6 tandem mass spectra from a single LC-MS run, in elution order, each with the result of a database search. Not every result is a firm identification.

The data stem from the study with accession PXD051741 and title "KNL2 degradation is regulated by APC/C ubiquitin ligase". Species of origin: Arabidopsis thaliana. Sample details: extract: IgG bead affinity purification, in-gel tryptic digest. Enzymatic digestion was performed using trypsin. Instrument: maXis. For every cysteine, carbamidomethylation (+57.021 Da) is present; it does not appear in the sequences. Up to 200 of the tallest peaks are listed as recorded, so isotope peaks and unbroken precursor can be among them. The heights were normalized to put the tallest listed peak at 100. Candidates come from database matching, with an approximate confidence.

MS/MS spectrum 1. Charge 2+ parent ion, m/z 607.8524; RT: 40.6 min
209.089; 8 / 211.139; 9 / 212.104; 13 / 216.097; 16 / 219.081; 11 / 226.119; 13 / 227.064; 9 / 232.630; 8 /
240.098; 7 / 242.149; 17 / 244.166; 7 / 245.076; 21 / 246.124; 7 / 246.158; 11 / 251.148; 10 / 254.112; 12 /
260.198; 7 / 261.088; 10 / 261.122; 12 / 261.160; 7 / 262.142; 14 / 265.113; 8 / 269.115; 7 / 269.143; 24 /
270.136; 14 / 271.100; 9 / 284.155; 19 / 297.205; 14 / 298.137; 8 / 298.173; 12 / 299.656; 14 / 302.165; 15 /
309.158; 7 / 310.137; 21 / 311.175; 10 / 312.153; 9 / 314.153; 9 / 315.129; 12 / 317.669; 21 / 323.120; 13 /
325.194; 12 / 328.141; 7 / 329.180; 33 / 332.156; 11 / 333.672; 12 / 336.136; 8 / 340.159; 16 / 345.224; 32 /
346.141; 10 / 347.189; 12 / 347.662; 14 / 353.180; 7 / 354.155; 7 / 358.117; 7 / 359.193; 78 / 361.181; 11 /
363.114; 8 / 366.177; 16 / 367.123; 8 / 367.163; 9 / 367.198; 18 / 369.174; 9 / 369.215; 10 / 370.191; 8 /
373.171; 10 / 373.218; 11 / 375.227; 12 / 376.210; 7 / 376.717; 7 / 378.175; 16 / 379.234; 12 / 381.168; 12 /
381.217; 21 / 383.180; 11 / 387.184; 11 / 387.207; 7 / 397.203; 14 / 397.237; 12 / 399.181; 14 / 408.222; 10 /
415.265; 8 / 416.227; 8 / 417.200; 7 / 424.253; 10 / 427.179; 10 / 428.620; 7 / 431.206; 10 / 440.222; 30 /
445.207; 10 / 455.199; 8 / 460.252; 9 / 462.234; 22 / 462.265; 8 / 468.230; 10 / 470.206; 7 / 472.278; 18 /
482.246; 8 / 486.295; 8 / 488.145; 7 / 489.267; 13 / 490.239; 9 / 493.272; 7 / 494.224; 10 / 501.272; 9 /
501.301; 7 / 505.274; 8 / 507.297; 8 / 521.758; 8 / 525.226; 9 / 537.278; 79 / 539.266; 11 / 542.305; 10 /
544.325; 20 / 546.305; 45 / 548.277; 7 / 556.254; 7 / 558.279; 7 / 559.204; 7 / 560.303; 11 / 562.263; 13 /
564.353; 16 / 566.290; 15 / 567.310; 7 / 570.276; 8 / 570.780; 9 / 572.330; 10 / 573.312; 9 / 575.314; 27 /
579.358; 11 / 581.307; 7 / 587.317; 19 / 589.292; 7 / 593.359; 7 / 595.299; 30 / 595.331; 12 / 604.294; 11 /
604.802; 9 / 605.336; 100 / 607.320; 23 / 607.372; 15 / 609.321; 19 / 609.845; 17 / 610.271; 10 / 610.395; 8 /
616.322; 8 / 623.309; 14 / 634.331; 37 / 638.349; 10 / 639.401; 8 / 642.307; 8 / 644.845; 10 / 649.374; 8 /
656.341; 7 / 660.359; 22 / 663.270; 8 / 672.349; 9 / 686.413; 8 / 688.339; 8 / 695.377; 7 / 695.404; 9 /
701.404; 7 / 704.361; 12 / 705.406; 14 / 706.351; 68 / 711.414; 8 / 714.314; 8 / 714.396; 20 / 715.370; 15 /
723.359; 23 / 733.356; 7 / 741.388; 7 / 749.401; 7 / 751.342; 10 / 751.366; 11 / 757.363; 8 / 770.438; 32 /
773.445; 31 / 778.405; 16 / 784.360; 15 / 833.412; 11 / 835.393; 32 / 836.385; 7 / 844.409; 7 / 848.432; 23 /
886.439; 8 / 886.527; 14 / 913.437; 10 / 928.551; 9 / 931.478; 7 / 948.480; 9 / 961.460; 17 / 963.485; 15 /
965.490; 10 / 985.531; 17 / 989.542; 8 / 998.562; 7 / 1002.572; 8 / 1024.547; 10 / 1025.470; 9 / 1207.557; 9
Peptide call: LSQILTSIPDK (prob. 0.90)
Molecular formula: C54H95N13O18
Calculated monoisotopic mass: 1213.6918 Da
Intensity explained: 9%
Bond coverage: 6 of 10
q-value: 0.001
Labelled peaks: 262.14 [y2+]; 311.18 [b3-H2O+]; 312.15 [b3-NH3+]; 329.18 [b3+]; 359.19 [y3+]; 424.25 [b4-H2O+]; 472.28 [y4+]; 542.31 [y10-H2O++]; 660.36 [y6+]; 773.45 [y7+]; 886.53 [y8+]

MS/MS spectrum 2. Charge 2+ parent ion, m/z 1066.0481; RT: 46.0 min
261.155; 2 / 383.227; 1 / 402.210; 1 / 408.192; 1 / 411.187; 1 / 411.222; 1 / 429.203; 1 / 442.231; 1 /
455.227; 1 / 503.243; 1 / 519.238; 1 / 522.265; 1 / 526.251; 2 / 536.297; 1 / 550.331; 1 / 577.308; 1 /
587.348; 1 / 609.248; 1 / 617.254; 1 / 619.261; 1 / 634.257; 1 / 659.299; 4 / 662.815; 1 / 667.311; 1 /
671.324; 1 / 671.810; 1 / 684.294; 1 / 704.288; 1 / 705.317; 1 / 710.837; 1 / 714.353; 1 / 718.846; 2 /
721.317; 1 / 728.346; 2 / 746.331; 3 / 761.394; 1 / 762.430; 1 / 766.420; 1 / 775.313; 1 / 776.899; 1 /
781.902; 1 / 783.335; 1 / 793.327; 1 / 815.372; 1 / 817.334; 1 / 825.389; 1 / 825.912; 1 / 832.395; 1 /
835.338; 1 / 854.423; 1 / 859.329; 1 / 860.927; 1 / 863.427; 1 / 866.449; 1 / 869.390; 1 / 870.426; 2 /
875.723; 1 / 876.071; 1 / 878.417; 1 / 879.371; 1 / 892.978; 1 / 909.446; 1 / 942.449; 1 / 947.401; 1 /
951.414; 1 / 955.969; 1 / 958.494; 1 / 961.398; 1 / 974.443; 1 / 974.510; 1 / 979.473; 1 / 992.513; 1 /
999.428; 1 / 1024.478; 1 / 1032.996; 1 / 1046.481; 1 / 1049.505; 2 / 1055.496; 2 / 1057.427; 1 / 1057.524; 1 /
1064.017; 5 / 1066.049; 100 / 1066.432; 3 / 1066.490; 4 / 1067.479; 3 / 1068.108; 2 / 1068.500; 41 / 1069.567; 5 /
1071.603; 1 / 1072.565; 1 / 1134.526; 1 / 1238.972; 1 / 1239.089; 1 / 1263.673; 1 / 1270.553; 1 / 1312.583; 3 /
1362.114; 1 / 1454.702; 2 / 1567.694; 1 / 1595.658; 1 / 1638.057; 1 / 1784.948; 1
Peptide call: FLYGCTKPTIAVLYQDNK (prob. 0.80); else something else (prob. 0.20)
Labelled peaks: 261.16 [b2+]; 383.23 [int(PTIA)]; 526.25 [b9-NH3++]; 667.31 [y5+]; 825.91 [y14++]; 854.42 [y15++]; 870.43 [b7+]; 992.51 [y17++]; 1057.52 [parent-NH3++]; 1066.05 [parent++]; 1068.50 [b9+]

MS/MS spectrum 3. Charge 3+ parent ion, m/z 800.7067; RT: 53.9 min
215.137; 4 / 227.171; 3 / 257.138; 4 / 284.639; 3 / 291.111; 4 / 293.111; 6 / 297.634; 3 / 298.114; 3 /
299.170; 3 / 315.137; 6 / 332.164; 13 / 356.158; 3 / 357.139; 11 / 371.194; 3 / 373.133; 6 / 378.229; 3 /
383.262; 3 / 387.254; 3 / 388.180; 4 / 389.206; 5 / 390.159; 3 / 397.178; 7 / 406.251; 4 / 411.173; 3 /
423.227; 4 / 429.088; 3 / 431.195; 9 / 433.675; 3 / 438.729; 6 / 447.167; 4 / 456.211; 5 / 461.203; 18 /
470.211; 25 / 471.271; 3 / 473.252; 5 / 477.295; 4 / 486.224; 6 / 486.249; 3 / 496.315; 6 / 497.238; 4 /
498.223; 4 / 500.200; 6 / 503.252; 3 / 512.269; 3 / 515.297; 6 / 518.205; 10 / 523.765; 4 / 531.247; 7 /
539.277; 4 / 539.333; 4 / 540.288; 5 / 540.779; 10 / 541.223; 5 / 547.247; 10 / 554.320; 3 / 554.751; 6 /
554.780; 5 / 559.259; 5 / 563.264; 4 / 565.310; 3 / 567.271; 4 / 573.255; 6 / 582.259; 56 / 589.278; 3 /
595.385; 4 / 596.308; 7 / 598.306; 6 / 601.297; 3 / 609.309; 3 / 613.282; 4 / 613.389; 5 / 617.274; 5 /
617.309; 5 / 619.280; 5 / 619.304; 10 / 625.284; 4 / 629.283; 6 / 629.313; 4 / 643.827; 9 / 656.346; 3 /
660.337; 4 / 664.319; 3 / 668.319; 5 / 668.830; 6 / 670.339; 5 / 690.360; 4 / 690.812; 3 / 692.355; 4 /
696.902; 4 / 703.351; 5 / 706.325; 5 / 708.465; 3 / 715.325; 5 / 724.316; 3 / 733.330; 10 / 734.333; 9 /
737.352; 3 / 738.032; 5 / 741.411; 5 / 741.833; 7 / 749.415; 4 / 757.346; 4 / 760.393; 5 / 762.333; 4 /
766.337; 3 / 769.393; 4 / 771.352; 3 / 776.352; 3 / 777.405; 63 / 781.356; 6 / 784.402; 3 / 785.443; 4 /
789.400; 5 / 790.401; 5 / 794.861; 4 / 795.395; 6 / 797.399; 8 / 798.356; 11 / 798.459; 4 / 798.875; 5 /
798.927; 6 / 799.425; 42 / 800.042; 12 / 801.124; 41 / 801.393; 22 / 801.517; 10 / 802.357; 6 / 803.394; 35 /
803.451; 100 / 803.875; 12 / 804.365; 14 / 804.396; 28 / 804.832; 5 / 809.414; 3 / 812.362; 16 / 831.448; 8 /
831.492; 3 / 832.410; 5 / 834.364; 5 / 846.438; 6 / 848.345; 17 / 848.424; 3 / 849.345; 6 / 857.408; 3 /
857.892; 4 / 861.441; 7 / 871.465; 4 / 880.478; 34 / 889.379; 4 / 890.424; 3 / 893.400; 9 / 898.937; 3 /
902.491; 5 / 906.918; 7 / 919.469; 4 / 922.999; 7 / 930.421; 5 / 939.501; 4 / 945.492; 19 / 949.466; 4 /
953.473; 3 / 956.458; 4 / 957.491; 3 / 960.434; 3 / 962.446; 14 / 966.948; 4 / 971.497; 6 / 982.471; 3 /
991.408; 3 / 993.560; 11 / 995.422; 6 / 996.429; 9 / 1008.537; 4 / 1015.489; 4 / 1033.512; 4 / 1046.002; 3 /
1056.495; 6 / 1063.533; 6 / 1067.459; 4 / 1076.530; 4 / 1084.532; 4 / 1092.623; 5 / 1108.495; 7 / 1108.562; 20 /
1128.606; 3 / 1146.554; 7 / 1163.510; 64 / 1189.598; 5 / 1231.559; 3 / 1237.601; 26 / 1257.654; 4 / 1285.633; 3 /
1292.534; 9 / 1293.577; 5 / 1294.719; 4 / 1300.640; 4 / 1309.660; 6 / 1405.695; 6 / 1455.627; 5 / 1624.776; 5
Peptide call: HFGQPPLPAYEPAFDWENER (prob. 0.90)
Molecular formula: C112H150N28O32
Calculated monoisotopic mass: 2399.0971 Da
Intensity explained: 29%
Bond coverage: 11 of 19
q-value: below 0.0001
Labelled peaks: 257.14 [a2+]; 373.13 [int(ENE)]; 389.21 [b7++]; 431.20 [int(PAFD)]; 461.20 [int(PAYE)]; 470.21 [b4+]; 473.25 [b9++]; 498.22 [y7++]; 539.28 [a5+]; 547.25 [y4+]; 554.78 [b10++]; 567.27 [b5+]; 573.26 [y9-H2O++]; 582.26 [y9++]; 617.27 [int(PAFDW)]; 619.30 [b11++]; 664.32 [b6+]; 703.35 [b13++]; 715.33 [y5-H2O+]; 733.33 [y5+]; 749.42 [a7+]; 777.41 [b7+]; 812.36 [y13++]; 848.35 [y6+]; 849.35 [y6+ iso1]; 945.49 [b9+]; 995.42 [y7+]; 1108.56 [b10+]; 1163.51 [y9+]; 1237.60 [b11+]; 1292.53 [y10+]; 1405.70 [b13+]; 1455.63 [y11+]

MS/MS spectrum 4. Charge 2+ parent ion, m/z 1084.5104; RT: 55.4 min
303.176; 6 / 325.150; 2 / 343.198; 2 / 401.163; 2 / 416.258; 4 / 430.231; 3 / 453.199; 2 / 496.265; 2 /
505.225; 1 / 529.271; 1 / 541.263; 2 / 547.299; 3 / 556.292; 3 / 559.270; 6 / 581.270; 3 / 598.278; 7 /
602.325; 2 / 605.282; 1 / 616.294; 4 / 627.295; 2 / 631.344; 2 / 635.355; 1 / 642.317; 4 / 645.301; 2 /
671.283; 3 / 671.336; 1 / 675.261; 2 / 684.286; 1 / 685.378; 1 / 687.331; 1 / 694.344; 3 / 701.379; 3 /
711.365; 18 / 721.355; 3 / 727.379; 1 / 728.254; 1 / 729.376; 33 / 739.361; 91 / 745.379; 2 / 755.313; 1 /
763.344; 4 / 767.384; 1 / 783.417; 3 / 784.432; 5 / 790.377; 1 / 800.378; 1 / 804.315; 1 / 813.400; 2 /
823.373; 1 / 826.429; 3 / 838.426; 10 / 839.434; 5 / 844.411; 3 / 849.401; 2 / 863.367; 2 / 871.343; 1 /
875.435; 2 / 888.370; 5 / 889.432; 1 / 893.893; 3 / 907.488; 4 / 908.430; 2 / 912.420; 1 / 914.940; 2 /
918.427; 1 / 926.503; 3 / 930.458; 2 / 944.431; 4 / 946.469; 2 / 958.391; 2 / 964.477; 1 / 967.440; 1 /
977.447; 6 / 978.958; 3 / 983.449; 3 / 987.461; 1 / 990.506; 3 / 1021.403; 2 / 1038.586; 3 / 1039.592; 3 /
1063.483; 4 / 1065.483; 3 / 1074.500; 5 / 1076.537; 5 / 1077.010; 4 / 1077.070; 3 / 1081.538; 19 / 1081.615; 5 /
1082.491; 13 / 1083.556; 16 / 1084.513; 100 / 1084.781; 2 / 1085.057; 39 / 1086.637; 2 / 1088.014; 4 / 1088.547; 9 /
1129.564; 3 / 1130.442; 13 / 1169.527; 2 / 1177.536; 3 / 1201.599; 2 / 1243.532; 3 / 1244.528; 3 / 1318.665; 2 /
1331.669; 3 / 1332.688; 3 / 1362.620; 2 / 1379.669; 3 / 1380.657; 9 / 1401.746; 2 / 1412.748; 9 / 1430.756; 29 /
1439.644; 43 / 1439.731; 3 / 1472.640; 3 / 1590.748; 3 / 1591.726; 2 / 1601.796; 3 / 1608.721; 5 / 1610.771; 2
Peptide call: TLQSEGLPVLGDASESDYMR (prob. 0.99)
Molecular formula: C91H146N24O35S
Calculated monoisotopic mass: 2167.0103 Da
Intensity explained: 37%
Bond coverage: 11 of 19
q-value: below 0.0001
Labelled peaks: 343.20 [b3+]; 430.23 [b4+]; 541.26 [b5-H2O+]; 559.27 [b5+]; 598.28 [b6-H2O+]; 616.29 [b6+]; 671.28 [y5+]; 701.38 [a7+]; 711.37 [b7-H2O+]; 729.38 [b7+]; 826.43 [b8+]; 907.49 [b9-H2O+]; 958.39 [y8+]; 977.45 [y18++]; 1038.59 [b10+]; 1039.59 [b10+ iso1]; 1084.51 [parent++]; 1130.44 [y10+]; 1243.53 [y11+]; 1244.53 [y11+ iso1]; 1439.64 [y13+]; 1591.73 [y15-H2O+]

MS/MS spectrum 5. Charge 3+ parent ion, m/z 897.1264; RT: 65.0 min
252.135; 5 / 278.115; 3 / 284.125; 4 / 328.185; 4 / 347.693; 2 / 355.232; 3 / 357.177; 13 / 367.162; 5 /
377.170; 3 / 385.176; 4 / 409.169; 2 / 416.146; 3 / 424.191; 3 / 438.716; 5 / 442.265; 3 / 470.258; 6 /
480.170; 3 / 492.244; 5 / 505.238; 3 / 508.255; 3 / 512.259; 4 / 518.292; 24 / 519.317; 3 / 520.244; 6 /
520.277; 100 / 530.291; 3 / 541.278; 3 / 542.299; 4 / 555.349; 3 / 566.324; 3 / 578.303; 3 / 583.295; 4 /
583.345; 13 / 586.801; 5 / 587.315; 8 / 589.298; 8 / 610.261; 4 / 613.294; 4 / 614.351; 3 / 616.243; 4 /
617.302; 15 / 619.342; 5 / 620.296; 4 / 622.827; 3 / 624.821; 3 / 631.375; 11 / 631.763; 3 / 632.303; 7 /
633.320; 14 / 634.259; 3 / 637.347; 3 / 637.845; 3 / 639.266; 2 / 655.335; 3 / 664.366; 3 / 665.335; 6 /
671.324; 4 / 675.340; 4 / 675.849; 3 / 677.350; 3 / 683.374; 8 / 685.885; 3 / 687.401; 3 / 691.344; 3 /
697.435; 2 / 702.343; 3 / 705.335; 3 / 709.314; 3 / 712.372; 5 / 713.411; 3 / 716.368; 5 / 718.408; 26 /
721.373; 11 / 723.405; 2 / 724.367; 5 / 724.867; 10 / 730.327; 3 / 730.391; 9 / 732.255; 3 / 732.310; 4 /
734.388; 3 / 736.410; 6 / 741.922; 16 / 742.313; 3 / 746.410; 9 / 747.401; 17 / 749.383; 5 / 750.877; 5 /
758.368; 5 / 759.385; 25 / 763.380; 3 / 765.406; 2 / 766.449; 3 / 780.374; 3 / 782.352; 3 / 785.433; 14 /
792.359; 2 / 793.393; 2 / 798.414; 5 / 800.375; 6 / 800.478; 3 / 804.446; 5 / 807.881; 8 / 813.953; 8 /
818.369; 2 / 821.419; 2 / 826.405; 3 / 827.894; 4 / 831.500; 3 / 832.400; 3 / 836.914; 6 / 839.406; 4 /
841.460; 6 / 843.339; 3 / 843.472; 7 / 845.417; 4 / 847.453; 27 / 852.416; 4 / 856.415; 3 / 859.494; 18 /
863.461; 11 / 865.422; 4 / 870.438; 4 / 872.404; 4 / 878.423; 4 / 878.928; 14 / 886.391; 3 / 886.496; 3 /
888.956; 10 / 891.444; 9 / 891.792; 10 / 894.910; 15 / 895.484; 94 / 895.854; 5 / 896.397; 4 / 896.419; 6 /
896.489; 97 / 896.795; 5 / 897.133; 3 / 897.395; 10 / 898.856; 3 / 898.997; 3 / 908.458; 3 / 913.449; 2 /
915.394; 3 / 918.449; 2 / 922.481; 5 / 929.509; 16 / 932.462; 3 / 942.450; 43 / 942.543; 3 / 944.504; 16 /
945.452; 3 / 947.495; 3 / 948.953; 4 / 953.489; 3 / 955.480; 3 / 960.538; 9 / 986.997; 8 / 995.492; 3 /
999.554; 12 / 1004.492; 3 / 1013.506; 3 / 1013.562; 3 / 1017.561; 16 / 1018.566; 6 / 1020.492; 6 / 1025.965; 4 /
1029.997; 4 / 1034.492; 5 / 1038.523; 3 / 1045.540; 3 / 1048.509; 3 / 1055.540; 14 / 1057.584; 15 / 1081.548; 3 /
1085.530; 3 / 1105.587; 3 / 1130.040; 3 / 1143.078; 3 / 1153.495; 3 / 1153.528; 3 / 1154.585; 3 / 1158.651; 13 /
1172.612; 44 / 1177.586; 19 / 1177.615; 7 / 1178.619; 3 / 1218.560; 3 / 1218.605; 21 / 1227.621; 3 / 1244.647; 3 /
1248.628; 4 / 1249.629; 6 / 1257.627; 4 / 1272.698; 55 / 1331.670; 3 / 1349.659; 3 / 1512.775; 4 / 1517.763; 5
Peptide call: NLFHAVYVIDPATACGLESIETLR (prob. 0.99)
Molecular formula: C120H189N31O37S
Calculated monoisotopic mass: 2688.3581 Da
Intensity explained: 26%
Bond coverage: 17 of 23
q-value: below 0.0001
Labelled peaks: 284.13 [int(DPA)]; 328.19 [int(VID)]; 512.26 [b4+]; 518.29 [y4+]; 578.30 [b10-NH3++]; 583.30 [b5+]; 586.80 [b10++]; 589.30 [y10++]; 614.35 [y5-NH3+]; 624.82 [y11++]; 631.38 [y5+]; 664.37 [b6-H2O+]; 665.34 [b6-NH3+]; 675.34 [y12++]; 702.34 [y13-NH3++]; 712.37 [b13-H2O++]; 718.41 [y6+]; 721.37 [b13++]; 750.88 [y14-NH3++]; 759.39 [y14++]; 807.88 [y15-H2O++]; 821.42 [y22+++]; 827.89 [b15-H2O++]; 836.91 [b15++]; 845.42 [b7+]; 847.45 [y7+]; 856.42 [b16-H2O++]; 865.42 [b16++]; 891.44 [parent-NH3+++]; 913.45 [b17-NH3++]; 944.50 [b8+]; 960.54 [y8+]; 995.49 [y18-H2O++]; 999.55 [y9-H2O+]; 1004.49 [y18++]; 1017.56 [y9+]; 1018.57 [y9+ iso1]; 1030.00 [b19++]; 1045.54 [y19-NH3++]; 1057.58 [b9+]; 1154.59 [b10-H2O+]; 1172.61 [b10+]; 1177.59 [y10+]; 1248.63 [y11+]; 1249.63 [b23-NH3++]; 1331.67 [y12-H2O+]; 1349.66 [y12+]; 1512.78 [b14+]; 1517.76 [y14+]

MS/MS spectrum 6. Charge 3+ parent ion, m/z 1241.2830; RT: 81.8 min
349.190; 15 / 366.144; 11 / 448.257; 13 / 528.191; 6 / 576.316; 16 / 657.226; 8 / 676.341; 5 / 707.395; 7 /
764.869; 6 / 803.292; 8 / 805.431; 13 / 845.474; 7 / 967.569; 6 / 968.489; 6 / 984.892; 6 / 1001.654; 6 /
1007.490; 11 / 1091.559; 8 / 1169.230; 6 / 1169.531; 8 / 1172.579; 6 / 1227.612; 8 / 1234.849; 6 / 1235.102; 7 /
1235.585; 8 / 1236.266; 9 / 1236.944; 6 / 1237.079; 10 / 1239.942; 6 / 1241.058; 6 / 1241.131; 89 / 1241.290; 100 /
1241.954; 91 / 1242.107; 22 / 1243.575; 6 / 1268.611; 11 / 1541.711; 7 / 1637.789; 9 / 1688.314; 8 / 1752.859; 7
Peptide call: SVDLHPTEPWILASLYSGTLCIWNYQTQVMAK (prob. 0.90)
Molecular formula: C170H257N41O49S2
Calculated monoisotopic mass: 3720.8320 Da
Intensity explained: 36%
Bond coverage: 8 of 31
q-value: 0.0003
Labelled peaks: 349.19 [y3+]; 448.26 [y4+]; 576.32 [y5+]; 805.43 [y7+]; 968.49 [y8+]; 1227.61 [b22++]; 1235.59 [parent-NH3+++]; 1241.29 [parent+++]; 1268.61 [y10+]; 1541.71 [y12+]; 1637.79 [b28++]; 1752.86 [b30++]